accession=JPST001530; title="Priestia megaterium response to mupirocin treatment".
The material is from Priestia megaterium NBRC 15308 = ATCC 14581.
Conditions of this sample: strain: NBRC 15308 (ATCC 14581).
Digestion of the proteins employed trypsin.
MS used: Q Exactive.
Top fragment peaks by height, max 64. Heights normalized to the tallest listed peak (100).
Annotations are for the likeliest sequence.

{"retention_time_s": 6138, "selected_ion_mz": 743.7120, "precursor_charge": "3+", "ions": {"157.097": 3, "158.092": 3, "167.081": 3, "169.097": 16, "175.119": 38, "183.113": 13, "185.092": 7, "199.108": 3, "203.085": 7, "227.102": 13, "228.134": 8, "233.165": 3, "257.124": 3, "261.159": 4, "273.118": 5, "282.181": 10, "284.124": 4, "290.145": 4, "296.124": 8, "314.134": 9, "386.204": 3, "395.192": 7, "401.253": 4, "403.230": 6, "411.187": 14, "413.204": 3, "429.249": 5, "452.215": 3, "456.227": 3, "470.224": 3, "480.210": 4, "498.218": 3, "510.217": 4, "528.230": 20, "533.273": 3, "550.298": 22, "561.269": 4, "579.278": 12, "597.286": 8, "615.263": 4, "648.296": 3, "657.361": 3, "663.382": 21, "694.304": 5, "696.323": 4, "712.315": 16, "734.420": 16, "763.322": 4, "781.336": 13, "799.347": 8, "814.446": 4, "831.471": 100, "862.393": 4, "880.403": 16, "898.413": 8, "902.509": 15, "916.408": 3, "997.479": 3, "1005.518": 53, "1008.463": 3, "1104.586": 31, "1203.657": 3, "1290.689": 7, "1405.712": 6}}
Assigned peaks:
y1 +R 175.119
y2 +D 290.145
y3 +L 403.230
y4 +F 550.298
y5 +L 663.382
y6 +A 734.420
y7 +P 831.471
y8 +A 902.509
y9 +C 1005.518
y10 +V 1104.586
y11 +V 1203.657
y12 +S 1290.689
y13 +D 1405.712
b3 +GAV 228.134
y1-NH3 158.092
y2-NH3 273.118
y3-NH3 386.204
y4-NH3 533.273
y7-NH3 814.446
b11-H2O 1008.463
internal PS-CO 157.097
internal PS-H2O 167.081
internal AP 169.097
internal PS 185.092
internal PE-CO 199.108
internal VC 203.085
internal PE 227.102
internal LF-CO 233.165
internal LF 261.159
internal PAL 282.181
internal SPE-H2O 296.124
internal SPE 314.134
internal PSPE 411.187
internal PESV 413.204
internal PALF 429.249
internal PSPES 498.218
internal PESVD 528.230
internal PSPESV 597.286
internal PESVDS 615.263
internal PALFLD 657.361
Sequence: GAVPSPESVDSVVCAPALFLDR
Estimated probability: 99%
PTMs: none
Intensity explained: 77%
Bonds covered: 14 of 21
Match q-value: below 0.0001
Species: Priestia megaterium
Neutral mass: 2228.114 Da
Stretches of unproven order: G1-V3, P4-V9